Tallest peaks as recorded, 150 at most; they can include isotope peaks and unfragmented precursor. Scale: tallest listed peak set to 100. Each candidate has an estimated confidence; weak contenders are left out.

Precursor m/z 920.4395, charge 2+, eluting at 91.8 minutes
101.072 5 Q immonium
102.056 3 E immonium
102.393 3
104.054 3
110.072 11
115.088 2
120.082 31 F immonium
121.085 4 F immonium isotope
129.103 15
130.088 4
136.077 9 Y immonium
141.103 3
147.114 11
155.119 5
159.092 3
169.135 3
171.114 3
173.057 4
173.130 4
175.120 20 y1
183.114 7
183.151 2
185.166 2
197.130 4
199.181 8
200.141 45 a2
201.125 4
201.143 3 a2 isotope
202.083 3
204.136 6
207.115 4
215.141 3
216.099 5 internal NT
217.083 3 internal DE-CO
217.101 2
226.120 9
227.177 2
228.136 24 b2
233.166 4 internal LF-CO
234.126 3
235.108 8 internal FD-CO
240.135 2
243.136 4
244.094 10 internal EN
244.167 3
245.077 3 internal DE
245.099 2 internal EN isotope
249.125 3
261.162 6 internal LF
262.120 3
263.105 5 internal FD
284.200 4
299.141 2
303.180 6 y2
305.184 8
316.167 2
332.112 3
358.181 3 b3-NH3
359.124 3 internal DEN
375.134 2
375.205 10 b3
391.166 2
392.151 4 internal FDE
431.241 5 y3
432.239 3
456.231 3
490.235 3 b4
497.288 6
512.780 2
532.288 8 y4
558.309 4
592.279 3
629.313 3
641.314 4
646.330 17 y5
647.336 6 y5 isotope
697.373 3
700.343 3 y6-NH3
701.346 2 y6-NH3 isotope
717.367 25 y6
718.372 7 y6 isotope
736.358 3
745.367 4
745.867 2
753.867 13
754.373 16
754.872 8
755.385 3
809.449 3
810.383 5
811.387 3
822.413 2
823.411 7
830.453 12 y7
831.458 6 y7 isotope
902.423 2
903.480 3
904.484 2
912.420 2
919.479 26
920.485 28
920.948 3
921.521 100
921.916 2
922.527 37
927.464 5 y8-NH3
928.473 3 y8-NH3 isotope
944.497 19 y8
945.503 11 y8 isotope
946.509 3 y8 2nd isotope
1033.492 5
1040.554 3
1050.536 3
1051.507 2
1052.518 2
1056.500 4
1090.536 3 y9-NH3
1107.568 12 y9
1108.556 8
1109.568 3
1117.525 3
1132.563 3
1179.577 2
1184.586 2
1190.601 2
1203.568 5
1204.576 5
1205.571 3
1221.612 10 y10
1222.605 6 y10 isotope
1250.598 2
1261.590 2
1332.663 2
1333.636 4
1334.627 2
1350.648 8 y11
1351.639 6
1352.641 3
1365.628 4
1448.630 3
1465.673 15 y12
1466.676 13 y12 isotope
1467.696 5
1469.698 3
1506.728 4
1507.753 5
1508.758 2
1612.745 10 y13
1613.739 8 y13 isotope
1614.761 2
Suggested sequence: NLFDENYNLANTQQR
How sure: confident
Other candidates: none close
Modifications: none | Formula: C78H118N24O28 | Theoretical neutral mass: 1838.8547 Da | Error: +5.3 ppm | Explained intensity: 43% | Backbone bonds with an ion: 13 of 14 | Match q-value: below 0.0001 | From protein: NAD-specific glutamate dehydrogenase (GDH2, A0A1D8PI00) | Protein positions: 558-572 | Protein's organism: Candida albicans | Precursor neutral mass: 1838.864 Da | Residues whose order the peaks leave open: N1-L2

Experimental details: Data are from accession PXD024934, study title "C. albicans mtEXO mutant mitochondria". Sample from Candida albicans. Protease used: trypsin. MS instrument: LTQ Orbitrap Elite | fragmentation: HCD.